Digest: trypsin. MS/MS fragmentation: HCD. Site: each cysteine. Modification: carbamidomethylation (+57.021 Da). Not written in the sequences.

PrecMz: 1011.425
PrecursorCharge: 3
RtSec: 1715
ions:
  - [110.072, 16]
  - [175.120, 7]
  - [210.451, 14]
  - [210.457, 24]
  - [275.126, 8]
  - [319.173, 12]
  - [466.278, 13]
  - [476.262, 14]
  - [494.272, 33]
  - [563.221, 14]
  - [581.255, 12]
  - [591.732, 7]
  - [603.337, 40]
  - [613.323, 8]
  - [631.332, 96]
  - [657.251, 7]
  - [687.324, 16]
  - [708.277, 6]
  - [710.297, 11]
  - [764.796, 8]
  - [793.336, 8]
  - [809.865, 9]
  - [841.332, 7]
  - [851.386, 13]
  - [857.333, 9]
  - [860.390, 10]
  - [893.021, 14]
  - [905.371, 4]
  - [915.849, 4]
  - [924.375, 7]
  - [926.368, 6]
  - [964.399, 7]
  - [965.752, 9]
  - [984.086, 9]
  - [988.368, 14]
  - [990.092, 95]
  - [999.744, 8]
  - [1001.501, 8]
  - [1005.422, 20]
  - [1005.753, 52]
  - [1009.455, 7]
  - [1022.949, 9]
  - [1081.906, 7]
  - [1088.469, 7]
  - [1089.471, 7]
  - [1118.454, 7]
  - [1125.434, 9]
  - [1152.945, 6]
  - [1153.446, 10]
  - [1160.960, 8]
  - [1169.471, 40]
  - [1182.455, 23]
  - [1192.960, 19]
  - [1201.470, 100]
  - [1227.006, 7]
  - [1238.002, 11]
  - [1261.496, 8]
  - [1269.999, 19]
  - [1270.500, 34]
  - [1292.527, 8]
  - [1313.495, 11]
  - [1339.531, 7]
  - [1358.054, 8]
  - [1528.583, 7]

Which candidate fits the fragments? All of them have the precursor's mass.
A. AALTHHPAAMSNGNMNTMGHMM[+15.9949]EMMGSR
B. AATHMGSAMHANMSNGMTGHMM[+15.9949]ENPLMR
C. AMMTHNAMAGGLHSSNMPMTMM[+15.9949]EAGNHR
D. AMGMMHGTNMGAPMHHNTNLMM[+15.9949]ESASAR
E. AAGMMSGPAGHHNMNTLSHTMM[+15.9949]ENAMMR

Option: A; peptide: AALTHHPAAMSNGNMNTMGHMM[+15.9949]EMMGSR. Ion matches (b and y): 27 for A, 1 for B, 1 for C, 1 for D and 2 for E.

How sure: 0.90
Peaks accounted for: 1201.470: y22 2+ | 631.332: b6 | 990.092: parent-CH4SO 3+ | 1005.753: parent-NH3 3+ | 603.337: a6 | 1169.471: y22-CH4SO 2+ | 1270.500: y23 2+ 13C | 494.272: b5 | 1182.455: y10 | 1005.422: parent-H2O 3+ | 1192.960: y22-NH3 2+ | 1269.999: y23 2+ | 687.324: b14 2+ | 110.072: Imm-H | 988.368: y8 | 563.221: y9 2+ | 476.262: b5-H2O | 851.386: b17-H2O 2+ | 466.278: a5 | 319.173: y3 | 581.255: y5 | 710.297: y6 | 1313.495: y11 | 1238.002: y23-CH4SO 2+ | 1153.446: y21 2+ 13C | 860.390: b17 2+ | 857.333: y7 | 1125.434: y9 | 809.865: b16 2+ | 1022.949: b20 2+ | 793.336: y7-CH4SO | 1261.496: y23-NH3 2+ | 613.323: b6-H2O | 1001.501: b10 | 275.126: internal HH | 764.796: y13 2+ | 1118.454: y10-CH4SO | 1528.583: y13 | 924.375: y8-CH4SO | 657.251: y11 2+ | 175.120: y1 | 591.732: y10 2+ | 1088.469: b21 2+ | 1081.906: y19 2+ | 1152.945: y21 2+ | 926.368: y25 3+ | 915.849: y16 2+